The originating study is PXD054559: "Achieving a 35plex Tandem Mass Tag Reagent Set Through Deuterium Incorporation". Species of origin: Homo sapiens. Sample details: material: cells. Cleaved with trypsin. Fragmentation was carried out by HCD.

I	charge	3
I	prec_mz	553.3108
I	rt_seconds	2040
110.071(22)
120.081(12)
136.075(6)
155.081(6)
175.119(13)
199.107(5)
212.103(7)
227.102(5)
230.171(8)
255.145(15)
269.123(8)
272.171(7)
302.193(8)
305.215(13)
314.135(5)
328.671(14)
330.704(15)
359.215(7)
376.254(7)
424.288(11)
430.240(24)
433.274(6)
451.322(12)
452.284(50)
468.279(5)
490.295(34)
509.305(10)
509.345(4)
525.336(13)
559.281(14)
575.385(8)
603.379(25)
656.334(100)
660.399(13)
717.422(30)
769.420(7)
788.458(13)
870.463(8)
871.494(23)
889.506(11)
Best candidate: [+304.2071]-AGGIGGATIPESAPR - 99%
PTMs: a TMTpro tag on the N-terminus
Intensity explained: 66%
Bond coverage: 13 of 14
Protein's organism: Homo sapiens
Observed mass: 1656.911 Da
Order not fixed by the main ion series: S12-A13
Fragment annotation:
y6 656.334
b3 490.295
b6 717.422
b4 603.379
y4 430.240
b8-H2O 871.494
y2-NH3 255.145
y6 2+ 328.671
y5 559.281
y1 175.119
tag ion 305.215
b7 788.458
b5 660.399
b8 889.506
y8 870.463
a4 575.385
y2 272.171
y7 769.420
b1 376.254
b2 433.274
internal-PES 314.135
internal-PE-CO 199.107
internal-PE 227.102